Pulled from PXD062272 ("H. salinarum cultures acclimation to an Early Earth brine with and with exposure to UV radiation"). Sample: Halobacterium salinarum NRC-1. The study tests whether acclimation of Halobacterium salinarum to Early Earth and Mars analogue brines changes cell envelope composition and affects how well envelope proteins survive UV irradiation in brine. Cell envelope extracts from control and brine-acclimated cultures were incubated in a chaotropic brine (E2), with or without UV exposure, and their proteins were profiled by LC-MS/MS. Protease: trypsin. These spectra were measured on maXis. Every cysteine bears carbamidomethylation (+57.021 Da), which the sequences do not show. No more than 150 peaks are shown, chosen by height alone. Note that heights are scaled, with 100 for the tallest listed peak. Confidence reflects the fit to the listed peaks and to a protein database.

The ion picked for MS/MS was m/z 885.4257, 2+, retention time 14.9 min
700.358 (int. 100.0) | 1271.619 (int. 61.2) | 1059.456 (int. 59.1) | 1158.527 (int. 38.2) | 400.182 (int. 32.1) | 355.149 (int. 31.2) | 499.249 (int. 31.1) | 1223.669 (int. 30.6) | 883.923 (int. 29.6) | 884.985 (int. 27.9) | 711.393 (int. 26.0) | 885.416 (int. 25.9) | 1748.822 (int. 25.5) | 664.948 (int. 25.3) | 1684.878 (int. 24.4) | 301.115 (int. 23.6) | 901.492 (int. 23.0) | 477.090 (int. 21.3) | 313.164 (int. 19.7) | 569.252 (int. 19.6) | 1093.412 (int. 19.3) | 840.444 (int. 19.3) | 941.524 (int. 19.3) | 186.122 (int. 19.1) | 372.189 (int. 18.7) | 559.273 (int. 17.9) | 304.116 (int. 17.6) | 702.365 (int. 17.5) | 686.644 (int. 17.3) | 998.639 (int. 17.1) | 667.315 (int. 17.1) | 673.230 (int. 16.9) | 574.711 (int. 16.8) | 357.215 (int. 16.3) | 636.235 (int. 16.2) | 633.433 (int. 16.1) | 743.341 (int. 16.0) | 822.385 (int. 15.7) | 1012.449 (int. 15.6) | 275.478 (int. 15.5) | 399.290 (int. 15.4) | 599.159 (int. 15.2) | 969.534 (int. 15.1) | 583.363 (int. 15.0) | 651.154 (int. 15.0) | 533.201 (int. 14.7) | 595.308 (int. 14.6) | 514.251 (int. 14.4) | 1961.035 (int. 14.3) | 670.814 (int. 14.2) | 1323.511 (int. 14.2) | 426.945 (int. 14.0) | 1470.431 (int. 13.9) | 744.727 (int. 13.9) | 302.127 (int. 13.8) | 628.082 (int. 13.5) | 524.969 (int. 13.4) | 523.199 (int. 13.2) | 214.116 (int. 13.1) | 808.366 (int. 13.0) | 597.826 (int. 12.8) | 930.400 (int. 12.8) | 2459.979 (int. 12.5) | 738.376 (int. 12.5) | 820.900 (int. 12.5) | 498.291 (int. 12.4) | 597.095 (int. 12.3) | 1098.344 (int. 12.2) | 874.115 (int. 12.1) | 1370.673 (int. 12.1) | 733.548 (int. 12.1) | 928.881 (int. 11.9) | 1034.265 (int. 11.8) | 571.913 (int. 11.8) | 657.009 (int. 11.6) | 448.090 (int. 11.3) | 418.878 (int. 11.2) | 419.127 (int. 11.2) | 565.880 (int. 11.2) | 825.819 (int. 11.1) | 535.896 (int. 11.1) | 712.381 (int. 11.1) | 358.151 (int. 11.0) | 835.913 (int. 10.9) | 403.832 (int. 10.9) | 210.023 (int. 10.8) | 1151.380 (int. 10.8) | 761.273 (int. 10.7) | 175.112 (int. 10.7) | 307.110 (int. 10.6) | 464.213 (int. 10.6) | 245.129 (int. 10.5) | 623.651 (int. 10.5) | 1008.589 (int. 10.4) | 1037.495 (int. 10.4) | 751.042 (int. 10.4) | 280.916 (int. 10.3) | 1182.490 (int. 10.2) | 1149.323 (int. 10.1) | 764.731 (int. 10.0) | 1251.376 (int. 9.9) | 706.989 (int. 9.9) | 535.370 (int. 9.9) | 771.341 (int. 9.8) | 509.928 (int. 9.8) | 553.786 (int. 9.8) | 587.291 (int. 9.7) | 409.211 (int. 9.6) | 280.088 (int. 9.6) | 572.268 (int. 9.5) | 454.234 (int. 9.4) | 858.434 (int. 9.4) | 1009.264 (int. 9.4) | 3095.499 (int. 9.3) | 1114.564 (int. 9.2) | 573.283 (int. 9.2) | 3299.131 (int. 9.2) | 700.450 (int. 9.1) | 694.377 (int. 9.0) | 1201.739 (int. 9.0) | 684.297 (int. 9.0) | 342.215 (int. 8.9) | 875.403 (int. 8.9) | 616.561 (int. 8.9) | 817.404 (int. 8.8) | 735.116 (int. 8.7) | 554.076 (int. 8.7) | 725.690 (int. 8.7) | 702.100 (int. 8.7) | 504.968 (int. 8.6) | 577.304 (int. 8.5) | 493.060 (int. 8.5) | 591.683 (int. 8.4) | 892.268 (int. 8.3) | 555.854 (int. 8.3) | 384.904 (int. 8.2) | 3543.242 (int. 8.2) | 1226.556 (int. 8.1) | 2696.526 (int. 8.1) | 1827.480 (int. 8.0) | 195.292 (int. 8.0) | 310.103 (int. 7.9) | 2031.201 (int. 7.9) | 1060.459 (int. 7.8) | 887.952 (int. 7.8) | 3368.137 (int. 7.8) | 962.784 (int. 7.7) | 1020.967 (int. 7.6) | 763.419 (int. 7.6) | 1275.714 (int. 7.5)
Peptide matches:
1. GENVVLVEDDPEAVER (prob. 0.90)
Mods: none | Elemental formula: C74H120N20O30 | Mass error: -6.3 ppm | Explained intensity: 21% | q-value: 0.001 | Observed mass: 1768.837 Da | Residues the ladder does not order: G1-N3, P11-R16
Annotation: 301.115 -> b3, 372.189 -> a4, 400.182 -> b4, 499.249 -> b5, 595.308 -> b6-NH3, 694.377 -> b7-NH3, 700.358 -> y6, 711.393 -> b7, 840.444 -> b8, 930.400 -> y8, 1059.456 -> y9, 1060.459 -> y9 isotope, 1158.527 -> y10, 1271.619 -> y11, 1370.673 -> y12